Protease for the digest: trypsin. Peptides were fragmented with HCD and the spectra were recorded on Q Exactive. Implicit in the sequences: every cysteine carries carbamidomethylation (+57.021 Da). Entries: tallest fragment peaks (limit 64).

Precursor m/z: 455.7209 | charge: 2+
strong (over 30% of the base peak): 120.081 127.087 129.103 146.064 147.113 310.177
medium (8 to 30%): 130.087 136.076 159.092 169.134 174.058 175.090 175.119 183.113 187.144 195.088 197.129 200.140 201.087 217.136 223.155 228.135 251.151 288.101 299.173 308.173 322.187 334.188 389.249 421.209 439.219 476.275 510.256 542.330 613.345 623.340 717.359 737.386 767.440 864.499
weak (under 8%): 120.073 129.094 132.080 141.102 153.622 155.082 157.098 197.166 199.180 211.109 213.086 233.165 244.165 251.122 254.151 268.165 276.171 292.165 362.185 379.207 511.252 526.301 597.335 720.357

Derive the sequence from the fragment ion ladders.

The neutral mass is 909.427 Da for the 2+ precursor at m/z 455.7209.

Reading the y ions from the C-terminus, with water plus a proton (19.018) as the start:
y1 147.113: +128.095 = K
y2 310.177: +163.064 = Y
y3 439.219: +129.042 = E
y4 510.256: +71.037 = A
y5 623.340: +113.084 = L/I
y6 737.386: +114.046 = N
Subtract the last y ion from the whole peptide (MH+): 173.05 = M with the terminal +42.01

The b-ion series, read from the N-terminus, with a start of 1.007 (one proton):
b1 174.058: +173.051 = M with the terminal +42.01
b2 288.101: +114.043 = N

Assigned peptide [Acetyl]-MNLAEYK, theoretical mass 909.427 Da. The masses do not tell L from I, so that choice is not read from the ladders.

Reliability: 99%
Matched peaks: 129.10 [y1-H2O], 130.09 [y1-NH3], 136.08 [imm Y], 146.06 [a1], 147.11 [y1], 174.06 [b1], 288.10 [b2], 292.17 [y2-H2O], 299.17 [int NLA], 310.18 [y2], 421.21 [y3-H2O], 439.22 [y3], 510.26 [y4], 623.34 [y5], 720.36 [y6-NH3], 737.39 [y6]